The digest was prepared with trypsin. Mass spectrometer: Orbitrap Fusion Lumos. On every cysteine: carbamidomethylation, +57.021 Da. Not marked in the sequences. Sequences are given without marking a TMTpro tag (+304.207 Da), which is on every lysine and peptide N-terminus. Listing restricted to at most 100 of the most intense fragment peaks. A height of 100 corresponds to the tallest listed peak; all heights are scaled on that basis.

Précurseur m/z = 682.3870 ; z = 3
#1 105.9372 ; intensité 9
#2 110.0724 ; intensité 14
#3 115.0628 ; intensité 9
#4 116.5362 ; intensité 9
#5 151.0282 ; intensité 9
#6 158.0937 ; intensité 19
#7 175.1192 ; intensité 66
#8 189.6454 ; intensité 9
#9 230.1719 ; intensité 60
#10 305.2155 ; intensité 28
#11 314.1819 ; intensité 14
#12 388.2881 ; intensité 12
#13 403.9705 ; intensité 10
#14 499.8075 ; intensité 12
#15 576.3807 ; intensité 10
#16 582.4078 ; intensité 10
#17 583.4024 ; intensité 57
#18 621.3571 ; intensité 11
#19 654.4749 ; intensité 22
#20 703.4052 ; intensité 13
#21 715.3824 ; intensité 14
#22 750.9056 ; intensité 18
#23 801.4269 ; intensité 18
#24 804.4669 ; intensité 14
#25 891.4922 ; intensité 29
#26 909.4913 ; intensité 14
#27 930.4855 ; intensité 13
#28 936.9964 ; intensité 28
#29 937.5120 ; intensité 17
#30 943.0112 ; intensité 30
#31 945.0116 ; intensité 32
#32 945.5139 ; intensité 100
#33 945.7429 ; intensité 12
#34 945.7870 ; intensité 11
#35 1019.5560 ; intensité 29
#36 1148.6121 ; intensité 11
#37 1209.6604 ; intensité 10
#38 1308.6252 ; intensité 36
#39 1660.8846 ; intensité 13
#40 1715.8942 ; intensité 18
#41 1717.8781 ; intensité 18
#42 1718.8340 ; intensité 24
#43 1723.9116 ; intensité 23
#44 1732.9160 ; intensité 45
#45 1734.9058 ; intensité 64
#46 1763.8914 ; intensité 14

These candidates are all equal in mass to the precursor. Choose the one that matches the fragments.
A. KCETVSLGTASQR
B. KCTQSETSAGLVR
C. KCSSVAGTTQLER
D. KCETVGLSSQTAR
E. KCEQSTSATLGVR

E, namely KCEQSTSATLGVR. The b and y ions that match come to 4 for A, 6 for B, 5 for C, 4 for D and 10 for E.

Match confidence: very high, 99%
Annotation:
y1: 175.1192
y12: 1308.6252
y9: 891.4922
y10: 1019.5560
cleaved tag: 305.2155
y1-17: 158.0937
b9(2+): 801.4269
b8(2+): 750.9056
y3-17: 314.1819
b7(2+): 715.3824
y8: 804.4669
y7: 703.4052
y11: 1148.6121